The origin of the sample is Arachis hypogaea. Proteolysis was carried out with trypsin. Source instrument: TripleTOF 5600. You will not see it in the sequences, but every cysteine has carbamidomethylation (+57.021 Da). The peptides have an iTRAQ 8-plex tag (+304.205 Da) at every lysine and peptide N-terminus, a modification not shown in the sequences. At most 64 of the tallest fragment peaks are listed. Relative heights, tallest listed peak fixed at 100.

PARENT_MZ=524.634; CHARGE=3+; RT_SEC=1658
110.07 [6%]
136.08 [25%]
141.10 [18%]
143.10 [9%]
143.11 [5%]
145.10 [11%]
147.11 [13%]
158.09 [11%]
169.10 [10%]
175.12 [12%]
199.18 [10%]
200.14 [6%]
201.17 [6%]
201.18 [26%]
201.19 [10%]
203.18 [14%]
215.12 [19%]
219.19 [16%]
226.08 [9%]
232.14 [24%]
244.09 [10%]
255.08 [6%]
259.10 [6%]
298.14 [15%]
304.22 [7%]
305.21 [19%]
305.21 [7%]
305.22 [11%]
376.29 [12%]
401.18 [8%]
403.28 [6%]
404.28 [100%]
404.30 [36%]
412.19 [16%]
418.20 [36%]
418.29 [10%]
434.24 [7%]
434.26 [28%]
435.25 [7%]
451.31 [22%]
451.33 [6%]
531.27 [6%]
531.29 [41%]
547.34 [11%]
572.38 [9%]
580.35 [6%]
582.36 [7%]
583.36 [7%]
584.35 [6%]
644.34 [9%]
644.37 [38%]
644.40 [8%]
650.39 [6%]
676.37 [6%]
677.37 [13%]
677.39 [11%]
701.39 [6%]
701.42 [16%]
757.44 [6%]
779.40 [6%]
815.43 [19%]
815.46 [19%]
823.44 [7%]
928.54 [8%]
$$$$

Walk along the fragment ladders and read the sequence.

The precursor at m/z 524.634, charge 3+, has a neutral mass of 1570.880 Da.

y series (read from the C-terminus; start 19.018, water plus a proton):
y1 175.12: +156.10 = R
y2 232.14: +57.02 = G
y(n) 418.20: +186.06 = maybe W, or A + D, or E + G; order not shown
y(n) 531.29: +113.09 = L/I
y(n) 644.37: +113.08 = L/I
y(n) 757.44: +113.07 = L/I
MH+ minus the last y ion: 814.45 = an unresolved gap

We read the b series from the N-terminus, starting from a proton (1.007):
b1 404.28: +403.27 = V with the terminal +304.21
b3 572.38: +168.10 = maybe A + P; order not shown
b4 701.42: +129.04 = E
b5 815.46: +114.04 = N
b6 928.54: +113.08 = L/I

Reading, N- to C-terminus: V[168.10 Da]ENLLL[186.06 Da]GR (unresolved stretches are given as masses). Any L could be I.

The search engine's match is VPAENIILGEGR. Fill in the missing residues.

168.10 = PA (calculated 168.090)
186.06 = GE (calculated 186.064)
Peptide mass: 1570.899 Da (calculated).

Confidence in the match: firm
Marked peaks: y1 175.12 | y2 232.14 | y4 418.20 | y5 531.29 | y6 644.37 | y7 757.44 | b1 404.28 | b3 572.38 | b4 701.42 | b5 815.46 | b6 928.54 | y1-NH3 158.09 | y2-NH3 215.12 | y4-NH3 401.18 | a1 376.29 | internal-GEG-H2O 226.08 | internal-GEG 244.09 | internal-PAE 298.14 | internal-PAEN 412.19 | tag ion 305.21